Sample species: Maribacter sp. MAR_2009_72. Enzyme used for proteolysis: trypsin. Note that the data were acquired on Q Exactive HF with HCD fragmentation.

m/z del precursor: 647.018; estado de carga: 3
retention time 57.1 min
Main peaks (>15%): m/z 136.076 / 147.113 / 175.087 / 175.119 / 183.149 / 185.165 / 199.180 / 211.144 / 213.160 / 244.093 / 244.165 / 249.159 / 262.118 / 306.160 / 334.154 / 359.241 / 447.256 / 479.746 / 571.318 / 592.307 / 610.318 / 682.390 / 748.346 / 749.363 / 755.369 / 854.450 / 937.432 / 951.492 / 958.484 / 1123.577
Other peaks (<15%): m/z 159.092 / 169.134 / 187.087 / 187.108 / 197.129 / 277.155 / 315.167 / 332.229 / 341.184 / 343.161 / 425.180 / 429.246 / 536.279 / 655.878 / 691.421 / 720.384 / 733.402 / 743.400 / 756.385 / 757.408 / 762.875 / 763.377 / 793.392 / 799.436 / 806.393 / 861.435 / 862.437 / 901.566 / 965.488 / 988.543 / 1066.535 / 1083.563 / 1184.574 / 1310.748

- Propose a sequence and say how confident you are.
  GADVYAGLKIPVYYGQPK
Probability: 99%
Close rivals: -

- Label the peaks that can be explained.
  y1 147.11, y2 244.17, y4 429.25, y5 592.31, y6 755.37, y8 951.49, b3 244.09, b4 343.16, b10 988.54, a4 315.17, Imm-Y 136.08

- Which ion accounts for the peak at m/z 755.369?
  What appears at m/z 755.369 is y6, namely the last 6 residues (YYGQPK), charge 1+.

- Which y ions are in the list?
  y1, y2, y4, y5, y6 and y8.